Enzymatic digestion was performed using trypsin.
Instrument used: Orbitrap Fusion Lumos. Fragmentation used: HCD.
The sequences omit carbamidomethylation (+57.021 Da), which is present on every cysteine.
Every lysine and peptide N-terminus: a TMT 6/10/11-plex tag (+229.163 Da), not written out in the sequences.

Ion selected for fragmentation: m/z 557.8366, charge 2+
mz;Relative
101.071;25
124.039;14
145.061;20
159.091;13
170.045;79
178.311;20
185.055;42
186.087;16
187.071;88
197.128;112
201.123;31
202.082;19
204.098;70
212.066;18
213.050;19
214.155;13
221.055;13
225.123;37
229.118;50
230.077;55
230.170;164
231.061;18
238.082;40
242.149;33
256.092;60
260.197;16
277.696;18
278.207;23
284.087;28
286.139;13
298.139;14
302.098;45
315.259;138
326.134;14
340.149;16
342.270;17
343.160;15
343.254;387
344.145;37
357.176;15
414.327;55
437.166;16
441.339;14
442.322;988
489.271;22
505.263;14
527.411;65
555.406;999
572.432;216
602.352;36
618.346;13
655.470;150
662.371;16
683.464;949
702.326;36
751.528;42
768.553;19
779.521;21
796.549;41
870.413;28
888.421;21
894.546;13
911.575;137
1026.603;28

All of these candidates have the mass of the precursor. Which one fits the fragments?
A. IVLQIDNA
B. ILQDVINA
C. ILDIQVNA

A.

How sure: almost certain, 99%
Peak annotations: 555.406 = b3+, 442.322 = b2+, 683.464 = b4+, 343.254 = b1+, 230.170 = cleaved tag, 655.470 = a4+, 315.259 = a1+, 911.575 = b6+, 187.071 = y2-NH3+, 204.098 = y2+, 527.411 = a3+, 414.327 = a2+, 230.077 = internal DN, 229.118 = internal ID, 302.098 = y3-NH3+, 796.549 = b5+, 242.149 = internal LQ, 201.123 = internal ID-CO, 101.071 = Imm-Q, 779.521 = b5-NH3+, 202.082 = internal DN-CO, 768.553 = a5+, 186.087 = y2-H2O+, 343.160 = internal IDN, 357.176 = internal QID, 894.546 = b6-NH3+, 214.155 = internal LQ-CO